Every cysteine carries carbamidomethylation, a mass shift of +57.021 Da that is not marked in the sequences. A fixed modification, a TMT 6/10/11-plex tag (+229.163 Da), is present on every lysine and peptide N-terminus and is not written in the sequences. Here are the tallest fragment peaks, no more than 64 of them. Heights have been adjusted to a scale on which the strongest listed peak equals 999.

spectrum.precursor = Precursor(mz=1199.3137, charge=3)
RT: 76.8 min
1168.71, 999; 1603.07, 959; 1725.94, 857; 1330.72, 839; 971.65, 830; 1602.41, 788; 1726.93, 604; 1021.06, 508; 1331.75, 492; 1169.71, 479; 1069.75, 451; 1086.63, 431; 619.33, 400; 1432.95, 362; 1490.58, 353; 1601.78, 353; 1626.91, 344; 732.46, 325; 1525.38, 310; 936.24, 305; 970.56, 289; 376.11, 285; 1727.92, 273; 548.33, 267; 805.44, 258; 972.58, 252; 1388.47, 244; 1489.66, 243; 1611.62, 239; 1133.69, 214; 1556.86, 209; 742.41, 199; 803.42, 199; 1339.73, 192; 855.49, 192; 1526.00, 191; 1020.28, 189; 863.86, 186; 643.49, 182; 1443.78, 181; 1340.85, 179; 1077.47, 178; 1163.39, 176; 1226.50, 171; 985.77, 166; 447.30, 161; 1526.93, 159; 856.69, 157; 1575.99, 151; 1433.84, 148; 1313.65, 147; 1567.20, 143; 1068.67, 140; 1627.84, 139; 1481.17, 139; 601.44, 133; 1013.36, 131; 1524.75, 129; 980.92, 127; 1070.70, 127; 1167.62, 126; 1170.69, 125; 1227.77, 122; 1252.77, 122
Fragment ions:
y2 447.30
y3 548.33
y10++ or y4-H2O 601.44
y4 619.33
b4 643.49
y5 732.46
b5 742.41
y6 803.42
b6 855.49
b15++ 863.86
y16++ 936.24
b7 970.56
y8 971.65
y8 isotope 972.58
y17++ 985.77
b8 1069.75
b8 isotope 1070.70
b19++ 1077.47
y9 1086.63
b20++ 1133.69
b9 1168.71
b9 isotope 1169.71
y11 1330.72
y11 isotope 1331.75
b11 1339.73
b11 isotope 1340.85
b26++ 1432.95
y12 1443.78
b27++ 1489.66
b28++ 1524.75
y13 1556.86
b30-H2O++ 1601.78
b14 1626.91
b14 isotope 1627.84
b15 1725.94
b15 isotope 1726.93
Suggested sequence: WGAVVLDVVGNDTAVGQELIEDDPAALATAK 99%
Theoretical neutral mass: 3594.9187 Da | Precursor error: +0.2 ppm | Taxon: Pelagomonas calceolata | Residues whose order the peaks leave open: W1-V4, G10-N11, D12-A14, G16-E18, E21-D22, P24-A25, A30-K31

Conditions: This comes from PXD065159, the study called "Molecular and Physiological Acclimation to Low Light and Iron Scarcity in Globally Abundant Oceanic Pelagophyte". Organism(s): Pelagomonas calceolata. Cell pellets lysed, proteins reduced, alkylated, trypsin digested, C18 desalted, TMT10plex labelled with pooled reference channels, five sets fractionated by high-pH C18 and analysed on an LTQ Orbitrap Velos. Sample details: strain: CCMP1756; material: cells; medium: Aquil synthetic seawater; mixed conditions: iron replete, deplete and resupply at high and low light, day and night, plus pooled reference; fraction: 9. Proteins were proteolysed with trypsin. Tandem mass spectra were obtained on LTQ Orbitrap Velos by means of CID fragmentation. Expect fragment mass errors of up to 0.5 m/z.